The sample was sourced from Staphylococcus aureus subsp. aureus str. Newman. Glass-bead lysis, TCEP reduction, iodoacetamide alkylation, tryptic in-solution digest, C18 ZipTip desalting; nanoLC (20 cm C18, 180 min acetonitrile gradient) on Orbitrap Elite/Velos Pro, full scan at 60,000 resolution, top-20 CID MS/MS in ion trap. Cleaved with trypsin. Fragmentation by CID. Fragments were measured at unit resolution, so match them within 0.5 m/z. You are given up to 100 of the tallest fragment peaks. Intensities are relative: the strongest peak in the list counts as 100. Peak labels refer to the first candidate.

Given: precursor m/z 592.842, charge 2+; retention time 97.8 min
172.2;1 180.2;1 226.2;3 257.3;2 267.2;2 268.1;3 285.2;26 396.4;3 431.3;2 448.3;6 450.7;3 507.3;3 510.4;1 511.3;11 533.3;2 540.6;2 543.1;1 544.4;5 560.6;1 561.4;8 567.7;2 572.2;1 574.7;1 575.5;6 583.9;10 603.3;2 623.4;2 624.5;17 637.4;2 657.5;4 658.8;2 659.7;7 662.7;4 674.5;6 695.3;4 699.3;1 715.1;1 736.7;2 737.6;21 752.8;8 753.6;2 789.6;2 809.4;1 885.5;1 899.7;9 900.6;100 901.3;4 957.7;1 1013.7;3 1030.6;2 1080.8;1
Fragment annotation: b2 (172.2); a3 (257.3); b3-H2O (267.2); b3-NH3 (268.1); b3 (285.2); y3 (396.4); b4-NH3 (431.3); b4 (448.3); y8 2+ (507.3); y4 (511.3); b5-NH3 (544.4); b5 (561.4); parent-H2O 2+ (583.9); y5 (624.5); b6-NH3 (657.5); b6 (674.5); y6 (737.6); b7 (789.6); y7 (900.6); y8 (1013.7); b9 (1030.6)
Top hit: NGIYIIDLQK[Label:13C(6)15N(2)] (99%)
Modified residues: a heavy SILAC label on K10 | Calculated mass: 1183.6692 Da | Intensity explained: 75% | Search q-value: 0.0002 | Protein's organism: Staphylococcus aureus | Order not fixed by the main ion series: N1-G2, L8-Q9